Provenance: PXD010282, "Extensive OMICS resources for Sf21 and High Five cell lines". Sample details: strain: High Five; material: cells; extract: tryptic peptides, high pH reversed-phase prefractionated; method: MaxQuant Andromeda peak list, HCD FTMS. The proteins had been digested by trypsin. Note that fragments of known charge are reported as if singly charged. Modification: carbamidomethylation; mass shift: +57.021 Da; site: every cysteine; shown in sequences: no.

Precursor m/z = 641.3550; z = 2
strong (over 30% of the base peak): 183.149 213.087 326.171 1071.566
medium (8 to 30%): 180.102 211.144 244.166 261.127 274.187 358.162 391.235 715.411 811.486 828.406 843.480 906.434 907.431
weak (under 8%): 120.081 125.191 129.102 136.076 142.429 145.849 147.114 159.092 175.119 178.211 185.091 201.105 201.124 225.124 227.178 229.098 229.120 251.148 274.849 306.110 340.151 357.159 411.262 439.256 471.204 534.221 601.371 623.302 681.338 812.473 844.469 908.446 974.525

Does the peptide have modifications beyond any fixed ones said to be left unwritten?
No, none to report.

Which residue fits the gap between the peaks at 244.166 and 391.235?
That is a gap of 147.069, so it matches phenylalanine (F) (residue mass 147.068).

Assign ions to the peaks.
147.114,y1
244.166,y2
391.235,y3
601.371,y5
715.411,y6
843.480,y7
1071.566,y9
211.144,b2
681.338,b6
129.102,y1-H2O
183.149,a2
357.159,int PMQ
471.204,int PMQN
120.081,immonium F

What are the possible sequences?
{"PIPMQNPIFPK": "near certain"}

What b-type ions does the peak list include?
b2 and b6.